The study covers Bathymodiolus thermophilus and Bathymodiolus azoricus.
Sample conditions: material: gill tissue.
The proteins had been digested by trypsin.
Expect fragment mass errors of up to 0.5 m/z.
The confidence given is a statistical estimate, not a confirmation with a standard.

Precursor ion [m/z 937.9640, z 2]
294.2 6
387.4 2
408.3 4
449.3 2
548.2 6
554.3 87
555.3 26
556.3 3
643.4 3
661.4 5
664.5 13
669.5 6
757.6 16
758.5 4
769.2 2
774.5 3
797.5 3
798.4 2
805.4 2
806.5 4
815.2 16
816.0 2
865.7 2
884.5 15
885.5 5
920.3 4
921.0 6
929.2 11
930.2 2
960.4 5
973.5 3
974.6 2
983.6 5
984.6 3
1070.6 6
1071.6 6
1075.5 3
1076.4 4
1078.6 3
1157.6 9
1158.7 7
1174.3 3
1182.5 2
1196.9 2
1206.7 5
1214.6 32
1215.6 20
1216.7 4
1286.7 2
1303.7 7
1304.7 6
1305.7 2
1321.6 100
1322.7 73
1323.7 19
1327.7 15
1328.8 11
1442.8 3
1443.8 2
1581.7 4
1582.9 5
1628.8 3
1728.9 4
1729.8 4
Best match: FVDADIGSSVSKDPYFK (0.99)
Modified residues: none
Chemical formula: C86H127N19O28
Calculated monoisotopic mass: 1873.9098 Da
Explained intensity: 84%
Cleavages seen: 14 of 16
Order not shown by the fragments: F1-V2, P14-Y15
Marked peaks: y2 (294.2), b5 (548.2), y4 (554.3), y4 iso1 (555.3), b6-H2O (643.4), b6 (661.4), y12²⁺ (664.5), y5 (669.5), y14²⁺ (757.6), y6 (797.5), b8 (805.4), y15²⁺ (815.2), y7 (884.5), y7 iso1 (885.5), precursor-H2O²⁺ (929.2), b10-H2O (973.5), b10-H2O iso1 (974.6), y8 (983.6), y8 iso1 (984.6), y9 (1070.6), b11 (1078.6), y10 (1157.6), y10 iso1 (1158.7), b12 (1206.7), y11 (1214.6), y11 iso1 (1215.6), b13-H2O (1303.7), b13 (1321.6), b13 iso1 (1322.7), y12 (1327.7), y12 iso1 (1328.8), y13 (1442.8), y13 iso1 (1443.8), b15 (1581.7), y15 (1628.8), b16 (1728.9), b16 iso1 (1729.8)